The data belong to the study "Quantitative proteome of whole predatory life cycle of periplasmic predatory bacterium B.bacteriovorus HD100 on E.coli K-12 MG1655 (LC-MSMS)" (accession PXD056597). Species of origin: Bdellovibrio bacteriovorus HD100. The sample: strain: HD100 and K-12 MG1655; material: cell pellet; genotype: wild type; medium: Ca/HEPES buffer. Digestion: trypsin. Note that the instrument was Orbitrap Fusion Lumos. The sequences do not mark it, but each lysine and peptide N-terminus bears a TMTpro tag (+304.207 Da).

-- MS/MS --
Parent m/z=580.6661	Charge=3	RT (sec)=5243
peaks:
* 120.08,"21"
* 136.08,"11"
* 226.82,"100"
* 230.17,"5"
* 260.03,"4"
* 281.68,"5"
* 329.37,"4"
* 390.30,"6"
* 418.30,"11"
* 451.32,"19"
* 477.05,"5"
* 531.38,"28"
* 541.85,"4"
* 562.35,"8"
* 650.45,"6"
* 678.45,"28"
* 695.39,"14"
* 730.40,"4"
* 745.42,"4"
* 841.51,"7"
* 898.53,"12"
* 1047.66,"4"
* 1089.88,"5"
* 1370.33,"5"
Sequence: ILFYGFDEK
Confidence: 99%
Mods: only the fixed ones
Theoretical neutral mass: 1738.9791 Da
Matched intensity: 55%
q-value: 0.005
Source protein: UDP-N-acetylmuramate--L-alanine ligase (murC, P61676)
Protein positions: 232-240
Organism: Bdellovibrio bacteriovorus
Neutral mass: 1738.976 Da
Residues whose order the peaks leave open: D7-E8
Marked peaks:
451.32 → y1
695.39 → y3
418.30 → b1
531.38 → b2
678.45 → b3
841.51 → b4
898.53 → b5
562.35 → y2-H2O
281.68 → y2-H2O++
390.30 → a1
650.45 → a3
120.08 → F immonium
136.08 → Y immonium